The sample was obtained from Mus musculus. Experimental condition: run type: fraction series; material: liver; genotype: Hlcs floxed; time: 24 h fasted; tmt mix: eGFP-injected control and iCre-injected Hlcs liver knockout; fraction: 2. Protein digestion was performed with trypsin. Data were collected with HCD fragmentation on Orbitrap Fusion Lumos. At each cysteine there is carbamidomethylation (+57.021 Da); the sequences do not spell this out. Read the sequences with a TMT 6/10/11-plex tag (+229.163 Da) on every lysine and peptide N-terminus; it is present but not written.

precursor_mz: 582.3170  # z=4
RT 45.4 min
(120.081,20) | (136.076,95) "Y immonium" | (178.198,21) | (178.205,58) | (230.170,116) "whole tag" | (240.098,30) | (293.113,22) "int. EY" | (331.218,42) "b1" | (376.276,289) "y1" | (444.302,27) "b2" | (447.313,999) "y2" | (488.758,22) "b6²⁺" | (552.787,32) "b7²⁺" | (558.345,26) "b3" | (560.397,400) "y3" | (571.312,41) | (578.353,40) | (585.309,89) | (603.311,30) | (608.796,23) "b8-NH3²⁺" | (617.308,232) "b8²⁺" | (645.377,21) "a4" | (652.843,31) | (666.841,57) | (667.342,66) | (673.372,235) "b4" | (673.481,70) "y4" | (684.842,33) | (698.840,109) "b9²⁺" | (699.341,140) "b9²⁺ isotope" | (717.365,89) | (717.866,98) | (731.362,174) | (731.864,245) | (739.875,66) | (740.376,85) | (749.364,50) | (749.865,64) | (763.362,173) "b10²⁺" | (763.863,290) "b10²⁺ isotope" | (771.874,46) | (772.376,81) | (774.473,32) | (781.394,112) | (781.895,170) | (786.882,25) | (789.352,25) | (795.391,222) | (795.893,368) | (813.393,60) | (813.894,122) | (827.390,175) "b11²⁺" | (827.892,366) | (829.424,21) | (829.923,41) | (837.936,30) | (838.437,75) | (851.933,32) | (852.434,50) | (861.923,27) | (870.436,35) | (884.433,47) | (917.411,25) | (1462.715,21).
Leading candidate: TLNDM(+15.99)RQEYEQLIAK
Confidence in the match: 99%
Other possibilities: nothing close
Mods: oxidation on M5
Error: -0.7 ppm
Bond coverage: 13 of 14
Protein: Keratin, type I cytoskeletal 9 (KRT9, P35527)
Protein positions: 322-336
Precursor neutral mass: 2325.239 Da
Order not fixed by the main ion series: M5-R6